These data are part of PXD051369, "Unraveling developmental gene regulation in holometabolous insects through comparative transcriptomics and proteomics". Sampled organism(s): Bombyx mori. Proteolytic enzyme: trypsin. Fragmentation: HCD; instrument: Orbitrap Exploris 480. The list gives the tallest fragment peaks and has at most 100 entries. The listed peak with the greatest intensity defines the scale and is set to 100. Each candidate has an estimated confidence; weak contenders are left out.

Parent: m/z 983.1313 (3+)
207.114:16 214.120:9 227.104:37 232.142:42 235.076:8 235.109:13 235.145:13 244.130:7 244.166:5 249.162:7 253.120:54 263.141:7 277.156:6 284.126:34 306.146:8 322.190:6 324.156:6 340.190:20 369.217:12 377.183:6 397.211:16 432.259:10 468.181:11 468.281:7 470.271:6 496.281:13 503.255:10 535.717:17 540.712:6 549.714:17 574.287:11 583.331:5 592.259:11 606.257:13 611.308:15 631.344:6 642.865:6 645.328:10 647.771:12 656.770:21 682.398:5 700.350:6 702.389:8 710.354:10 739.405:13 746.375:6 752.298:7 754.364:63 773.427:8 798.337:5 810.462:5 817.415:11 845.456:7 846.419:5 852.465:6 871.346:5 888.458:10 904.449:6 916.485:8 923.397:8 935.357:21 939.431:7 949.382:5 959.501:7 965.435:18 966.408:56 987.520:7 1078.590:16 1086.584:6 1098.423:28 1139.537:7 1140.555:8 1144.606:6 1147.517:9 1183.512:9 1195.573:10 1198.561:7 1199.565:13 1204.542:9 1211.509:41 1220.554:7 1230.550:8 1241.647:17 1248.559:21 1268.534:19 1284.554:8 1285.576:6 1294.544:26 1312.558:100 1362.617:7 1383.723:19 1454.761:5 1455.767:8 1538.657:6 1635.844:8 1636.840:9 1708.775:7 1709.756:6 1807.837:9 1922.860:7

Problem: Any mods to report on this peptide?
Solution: Yes, it is modified: oxidation on M1.

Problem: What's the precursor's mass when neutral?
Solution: 2946.372 Da, found by subtracting 1.00728 from the m/z and multiplying the difference by 3.

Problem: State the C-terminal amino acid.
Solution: Tyrosine (Y).

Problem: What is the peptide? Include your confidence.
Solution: M[Oxidation]SGEQRDDYLTPEGLVDKPELYAAAY
Chance of being right: 0.99

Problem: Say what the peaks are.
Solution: {"y2": 253.120, "y3": 324.156, "y10": 1140.555, "y15": 1635.844, "b2": 235.076, "b8": 935.357, "b8^2": 468.181, "b9": 1098.423, "b9^2": 549.714, "b10": 1211.509, "b10^2": 606.257, "b11": 1312.558, "b13": 1538.657, "b14^2": 798.337, "b15": 1708.775, "b16": 1807.837, "b17": 1922.860, "b21^2": 1195.573, "y2-H2O": 235.109, "y3-H2O": 306.146, "y4-H2O": 377.183, "y11-H2O^2": 611.308, "y17-H2O^2": 916.485, "b9-H2O^2": 540.712, "b11-CH4SO": 1248.559, "b11-H2O": 1294.544, "b11-H2O^2": 647.771, "a10": 1183.512, "a11": 1284.554, "int(AAA)": 214.120, "int(PEG)": 284.126, "int(PEL)": 340.190, "int(PEGL)": 397.211, "int(PEGLV)": 496.281, "int(PELY)": 503.255, "int(PELYA)": 574.287, "int(PELYAA)": 645.328, "y15 isotope": 1636.840}

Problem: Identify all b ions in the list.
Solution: b2, b8, b9, b10, b11, b13, b14, b15, b16, b17 and b21.

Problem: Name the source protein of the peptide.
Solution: Vitellogenin (VG, Q27309), residues 1605 to 1630; it is shared, with other genes numbering 1.

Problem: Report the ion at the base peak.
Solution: m/z 1312.558, ion b11, the first 11 residues (MSGEQRDDYLT), charge 1+.